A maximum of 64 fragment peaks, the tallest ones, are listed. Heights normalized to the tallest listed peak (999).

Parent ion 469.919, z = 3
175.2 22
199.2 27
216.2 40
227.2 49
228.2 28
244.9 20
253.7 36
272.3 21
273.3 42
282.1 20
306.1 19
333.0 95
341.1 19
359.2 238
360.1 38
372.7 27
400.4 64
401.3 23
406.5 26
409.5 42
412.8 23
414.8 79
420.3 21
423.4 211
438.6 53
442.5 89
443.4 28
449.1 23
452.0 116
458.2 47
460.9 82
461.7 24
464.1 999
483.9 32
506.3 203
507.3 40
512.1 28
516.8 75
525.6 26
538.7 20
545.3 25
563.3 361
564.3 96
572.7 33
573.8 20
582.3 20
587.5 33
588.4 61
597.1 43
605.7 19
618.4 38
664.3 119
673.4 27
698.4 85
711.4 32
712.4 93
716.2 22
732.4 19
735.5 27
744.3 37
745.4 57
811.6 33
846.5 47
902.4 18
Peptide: SKLICQATGFSPR - near certain
Mods: none; Calculated monoisotopic mass: 1406.7340 Da; Matched intensity: 64%; Cleavages seen: 9 of 12; Measured neutral mass: 1406.735 Da; Residues the ladder does not order: S1-K2, C5-Q6
Identified fragments: y1 = 175.2; b2 = 216.2; y2 = 272.3; y6(2+) = 333.0; y3 = 359.2; y3 13C = 360.1; b7(2+) = 372.7; b8(2+) or y8-H2O(2+) = 423.4; b4 or b9-H2O(2+) = 442.5; b9(2+) = 452.0; p-H2O(3+) = 464.1; y9(2+) = 483.9; y4 = 506.3; y4 13C = 507.3; y5 = 563.3; y5 13C = 564.3; y6 = 664.3; b6 = 673.4; y7 = 735.5; b7 = 744.3; b9 = 902.4

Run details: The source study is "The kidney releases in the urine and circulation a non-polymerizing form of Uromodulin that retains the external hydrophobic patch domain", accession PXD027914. Derived from Homo sapiens. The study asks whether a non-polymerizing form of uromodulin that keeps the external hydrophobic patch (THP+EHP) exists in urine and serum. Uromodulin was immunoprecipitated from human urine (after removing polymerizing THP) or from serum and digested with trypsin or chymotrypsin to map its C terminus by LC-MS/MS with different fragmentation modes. The sample: method: Orbitrap Fusion Lumos, trypsin digest, CID. The proteins had been digested by trypsin. MS/MS fragmentation: CID. Fragment m/z values are accurate only to about 0.5.